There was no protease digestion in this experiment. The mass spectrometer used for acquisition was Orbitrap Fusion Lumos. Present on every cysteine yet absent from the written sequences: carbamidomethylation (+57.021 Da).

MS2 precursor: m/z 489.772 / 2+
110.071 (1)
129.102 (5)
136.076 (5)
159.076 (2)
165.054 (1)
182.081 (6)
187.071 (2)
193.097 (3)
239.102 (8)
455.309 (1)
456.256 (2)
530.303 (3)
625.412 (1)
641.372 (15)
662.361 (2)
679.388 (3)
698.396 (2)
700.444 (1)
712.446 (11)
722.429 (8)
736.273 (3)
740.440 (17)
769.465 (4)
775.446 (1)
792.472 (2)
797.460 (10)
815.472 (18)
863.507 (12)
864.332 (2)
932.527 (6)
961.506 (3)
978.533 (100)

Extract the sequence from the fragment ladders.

Precursor m/z 489.772, charge 2+, neutral mass 977.529 Da.

We read the y series from the C-terminus, starting from water plus a proton (19.018):
y1 182.081: +163.063 = Y
y2 239.102: +57.021 = G
y? 679.388: +440.286 = an unassigned stretch
y? 792.472: +113.084 = L/I
y? 863.507: +71.035 = A
Mass difference, last y ion to MH+: 115.03 = D

b ions in order from the N-terminus, measured from a proton (1.007):
b? 187.071: +186.064 = perhaps W, or A + D, or E + G (order unknown)
b? 456.256: +269.185 = perhaps L/I + R (order unknown)
b? 641.372: +185.116 = perhaps G + K (order unknown)
b? 740.440: +99.068 = V
b? 797.460: +57.020 = G
Going from the last b ion to the whole peptide (MH+ minus water): 163.07 = Y

Joining the ladders at b 456.256 and y 679.388: 156.10 = R

Partial sequence: DALR[185.116 Da]VGY. Leu and Ile weigh the same, so both are written L.

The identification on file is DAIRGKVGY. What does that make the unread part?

- GK: calculated 185.116, observed 185.116
Whole peptide: calculated 977.529 Da, measured 977.529.

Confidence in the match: 99%
Labelled peaks:
- Y immonium, 136.08
- a(2)+, 159.08
- y(1)+, 182.08
- b(2)+, 187.07
- y(2)+, 239.10
- int(IRGK), 455.31
- b(4)+, 456.26
- b(6)+, 641.37
- y(6)-NH3+, 662.36
- y(6)+, 679.39
- a(7)+, 712.45
- b(7)-H2O+, 722.43
- b(7)+, 740.44
- a(8)+, 769.47
- y(7)-NH3+, 775.45
- y(7)+, 792.47
- b(8)+, 797.46
- y(8)+, 863.51
- prec+, 978.53